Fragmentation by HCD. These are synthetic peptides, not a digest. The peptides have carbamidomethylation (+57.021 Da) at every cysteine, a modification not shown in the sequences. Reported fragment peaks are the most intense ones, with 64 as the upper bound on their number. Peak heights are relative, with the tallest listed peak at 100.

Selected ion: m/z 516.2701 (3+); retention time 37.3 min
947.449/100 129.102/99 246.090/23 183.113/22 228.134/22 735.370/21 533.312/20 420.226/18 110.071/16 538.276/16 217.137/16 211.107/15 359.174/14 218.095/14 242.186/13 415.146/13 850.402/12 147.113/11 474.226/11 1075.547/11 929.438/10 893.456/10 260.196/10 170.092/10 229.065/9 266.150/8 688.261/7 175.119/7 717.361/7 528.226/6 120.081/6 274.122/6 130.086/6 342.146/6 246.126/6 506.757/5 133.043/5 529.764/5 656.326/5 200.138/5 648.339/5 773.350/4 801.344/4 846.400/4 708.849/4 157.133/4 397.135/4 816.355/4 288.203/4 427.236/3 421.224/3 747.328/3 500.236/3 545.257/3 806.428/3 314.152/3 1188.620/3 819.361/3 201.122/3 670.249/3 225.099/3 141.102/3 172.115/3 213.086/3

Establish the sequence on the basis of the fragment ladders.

Given a precursor m/z of 516.2701 and a charge of 3+, the neutral mass equals 1545.788 Da.

Take water plus a proton (19.018) as the start and read the y series from the C-terminus:
y1 147.113: +128.095 = K
y2 260.196: +113.083 = L/I
y3 420.226: +160.030 = C(+57.02)
y4 533.312: +113.086 = L/I
y5 648.339: +115.027 = D
y6 735.370: +87.031 = S
y7 850.402: +115.032 = D
y8 947.449: +97.047 = P
y9 1075.547: +128.098 = K
y10 1188.620: +113.073 = L/I
From the final y ion to the whole peptide (MH+): 358.18 = a gap of unknown composition

b ions read from the N-terminal end; the starting point is a proton (1.007):
b2 228.134: +227.127 = a gap that may be A + R, or L/I + N, or Q + V (this step gives no order)
b3 359.174: +131.040 = M

Together the steps give [gap 227.127]MLKPDSDLCLK, with each open stretch written as its mass. L = Leu or Ile.

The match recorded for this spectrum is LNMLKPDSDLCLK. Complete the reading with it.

The gap of 227.127 is LN, calculated 227.127.
Calculated mass 1545.789 Da; observed 1545.788 Da.

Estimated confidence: 99%
Marked peaks: [(129.102, "y1-H2O"), (130.086, "y1-NH3"), (133.043, "immonium C(cam)"), (147.113, "y1"), (200.138, "a2"), (211.107, "b2-NH3"), (213.086, "int PD"), (218.095, "int NM-CO"), (228.134, "b2"), (242.186, "y2-H2O"), (246.090, "int NM"), (246.126, "int LC-CO"), (260.196, "y2"), (274.122, "int LC"), (342.146, "b3-NH3"), (359.174, "b3"), (415.146, "int PDSD"), (420.226, "y3"), (474.226, "y8^2"), (528.226, "int PDSDL"), (529.764, "y9-NH3^2"), (533.312, "y4"), (538.276, "y9^2"), (648.339, "y5"), (688.261, "int PDSDLC"), (708.849, "y12-NH3^2"), (717.361, "y12^2"), (735.370, "y6"), (850.402, "y7"), (929.438, "y8-H2O"), (947.449, "y8"), (1075.547, "y9"), (1188.620, "y10")]